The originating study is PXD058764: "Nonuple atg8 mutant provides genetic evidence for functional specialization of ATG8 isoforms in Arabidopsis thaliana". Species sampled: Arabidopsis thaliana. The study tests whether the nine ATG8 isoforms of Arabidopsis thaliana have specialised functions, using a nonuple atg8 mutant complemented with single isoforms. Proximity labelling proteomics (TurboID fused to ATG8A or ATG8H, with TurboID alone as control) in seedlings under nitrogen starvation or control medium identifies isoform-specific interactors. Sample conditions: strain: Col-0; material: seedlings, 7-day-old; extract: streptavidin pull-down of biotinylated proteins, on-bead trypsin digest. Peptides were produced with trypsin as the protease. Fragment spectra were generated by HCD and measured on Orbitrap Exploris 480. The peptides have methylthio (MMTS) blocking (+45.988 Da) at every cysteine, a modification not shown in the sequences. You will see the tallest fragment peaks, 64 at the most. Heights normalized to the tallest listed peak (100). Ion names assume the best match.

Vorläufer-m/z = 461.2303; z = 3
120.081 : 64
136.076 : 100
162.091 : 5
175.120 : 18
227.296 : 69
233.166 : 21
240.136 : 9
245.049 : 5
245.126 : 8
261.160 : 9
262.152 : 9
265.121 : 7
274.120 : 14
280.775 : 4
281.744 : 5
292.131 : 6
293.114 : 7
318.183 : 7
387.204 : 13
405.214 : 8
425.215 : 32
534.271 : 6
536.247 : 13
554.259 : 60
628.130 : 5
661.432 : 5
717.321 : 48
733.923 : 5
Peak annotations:
- 120.081: imm F
- 136.076: imm Y
- 175.120: y1
- 233.166: a2
- 245.126: y2-NH3
- 261.160: b2
- 262.152: y2
- 265.121: int YE-CO
- 274.120: int GSF-H2O
- 292.131: int GSF
- 293.114: int YE
- 318.183: b3
- 387.204: b4-H2O
- 405.214: b4
- 425.215: y3
- 534.271: b5-H2O
- 536.247: y4-H2O
- 554.259: y4
- 717.321: y5
Ranking: {"FLGSFLYEYSR": "99%"}
PTMs: none | Formula: C67H92N14O18 | Theoretical neutral mass: 1380.6714 Da | Mass error: -1.7 ppm | Bonds covered: 8 of 10 | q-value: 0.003 | Organism: Bos taurus | Measured neutral mass: 1380.669 Da | Peptide ends: one end was not made by the enzyme | Order taken from the database: F1-L2, F5-L6